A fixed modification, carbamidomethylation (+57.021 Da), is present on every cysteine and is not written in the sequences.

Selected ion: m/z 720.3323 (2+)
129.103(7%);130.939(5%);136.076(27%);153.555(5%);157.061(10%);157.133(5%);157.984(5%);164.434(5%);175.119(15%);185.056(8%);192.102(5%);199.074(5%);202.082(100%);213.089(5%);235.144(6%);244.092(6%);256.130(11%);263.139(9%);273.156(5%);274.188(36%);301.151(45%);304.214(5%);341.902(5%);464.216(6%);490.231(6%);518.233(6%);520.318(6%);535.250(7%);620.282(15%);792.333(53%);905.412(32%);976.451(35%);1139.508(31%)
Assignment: SNVYAIGDCADVR
ID confidence: 99%
Monoisotopic mass: 1438.6511 Da
Mass error: -0.7 ppm
Bond coverage: 8 of 12
Observed mass: 1438.650 Da
Ion assignments: 175.119 y1; 274.188 y2; 620.282 y5; 792.333 y7; 905.412 y8; 976.451 y9; 1139.508 y10; 202.082 b2; 301.151 b3; 464.216 b4; 535.250 b5; 185.056 b2-NH3; 273.156 a3; 235.144 internal VY-CO; 263.139 internal VY; 136.076 imm Y

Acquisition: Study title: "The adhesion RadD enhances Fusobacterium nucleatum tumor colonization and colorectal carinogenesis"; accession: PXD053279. Biological source: Homo sapiens. The digesting enzyme was trypsin. Acquired on Q Exactive HF with HCD.